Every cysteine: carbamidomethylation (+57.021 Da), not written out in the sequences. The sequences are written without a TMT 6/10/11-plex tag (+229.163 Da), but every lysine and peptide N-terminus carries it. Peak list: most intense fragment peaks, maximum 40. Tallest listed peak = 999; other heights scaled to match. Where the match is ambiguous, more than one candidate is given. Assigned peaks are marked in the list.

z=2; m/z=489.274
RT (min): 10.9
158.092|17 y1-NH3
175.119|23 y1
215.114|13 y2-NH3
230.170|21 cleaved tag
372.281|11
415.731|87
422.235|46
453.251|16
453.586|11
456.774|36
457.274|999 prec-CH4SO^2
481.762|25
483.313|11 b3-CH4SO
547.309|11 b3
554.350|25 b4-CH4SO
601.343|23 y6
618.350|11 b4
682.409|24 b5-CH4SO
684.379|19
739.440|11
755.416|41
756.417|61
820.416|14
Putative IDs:
1) M(ox)LGAQGR, probability 0.90
PTMs: oxidation on M1 | Calculated monoisotopic mass: 976.5327 Da | Backbone bonds with an ion: 4 of 6 | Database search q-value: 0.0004 | Protein: Cytosolic Fe-S cluster assembly factor NUBP2 (NUBP2, Q9Y5Y2) | Protein's organism: Homo sapiens | Neutral mass: 976.533 Da | Order not shown by the fragments: L2-G3, Q5-G6

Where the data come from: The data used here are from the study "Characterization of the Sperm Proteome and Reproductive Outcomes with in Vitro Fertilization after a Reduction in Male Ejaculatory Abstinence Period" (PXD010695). The specimen is from Homo sapiens. Sample details: material: sperm from semen; clinical group: normal. Digestion enzyme: trypsin. Fragmentation: HCD; instrument: Orbitrap Fusion.